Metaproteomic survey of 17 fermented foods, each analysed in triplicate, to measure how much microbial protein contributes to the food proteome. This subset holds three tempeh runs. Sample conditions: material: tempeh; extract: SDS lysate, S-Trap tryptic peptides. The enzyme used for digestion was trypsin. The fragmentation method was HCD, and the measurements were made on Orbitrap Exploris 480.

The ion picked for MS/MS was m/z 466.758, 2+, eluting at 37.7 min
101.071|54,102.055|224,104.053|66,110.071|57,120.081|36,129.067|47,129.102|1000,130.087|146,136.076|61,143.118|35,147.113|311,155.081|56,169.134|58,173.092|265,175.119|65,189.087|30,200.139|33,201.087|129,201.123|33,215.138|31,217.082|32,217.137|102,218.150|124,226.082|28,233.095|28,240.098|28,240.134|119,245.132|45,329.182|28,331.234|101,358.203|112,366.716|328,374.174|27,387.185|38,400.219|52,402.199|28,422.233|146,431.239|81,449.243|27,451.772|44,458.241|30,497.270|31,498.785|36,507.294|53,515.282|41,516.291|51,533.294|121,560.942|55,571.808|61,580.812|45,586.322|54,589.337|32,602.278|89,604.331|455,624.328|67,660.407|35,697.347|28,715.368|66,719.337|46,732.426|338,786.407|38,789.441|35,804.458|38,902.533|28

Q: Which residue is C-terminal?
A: The residue is lysine (K).

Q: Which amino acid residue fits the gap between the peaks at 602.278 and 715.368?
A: Delta = 113.090; match: leucine or isoleucine (L/I) (residue mass 113.084).

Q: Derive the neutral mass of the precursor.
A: Result 931.501 Da; calc: (m/z − 1.00728) × 2.

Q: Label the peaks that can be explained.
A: {"y1+ +K": 147.113, "y2+ +A": 218.150, "y3+ +I": 331.234, "y5+ +SD": 533.294, "y6+ +A": 604.331, "y7+ +K": 732.426, "y7++": 366.716, "y8++ +E": 431.239, "b2+ +AE": 201.087, "b3+ +K": 329.182, "b4+ +A": 400.219, "b6+ +SD": 602.278, "b7+ +I": 715.368, "b8+ +A": 786.407, "y1-H2O+": 129.102, "y1-NH3+": 130.087, "y2-H2O+": 200.139, "y2-NH3+": 201.123, "y5-H2O+": 515.282, "y6-H2O+": 586.322, "y7-NH3++": 358.203, "y8-H2O++": 422.233, "b7-H2O+": 697.347, "a2+": 173.092, "parent-NH3++": 458.241, "internal ASDI": 387.185, "internal KASD": 402.199, "imm. E": 102.055}

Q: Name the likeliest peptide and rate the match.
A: AEKASDIAK
Assignment confidence: 0.99

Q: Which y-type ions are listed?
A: y1, y2, y3, y5, y6, y7 and y8.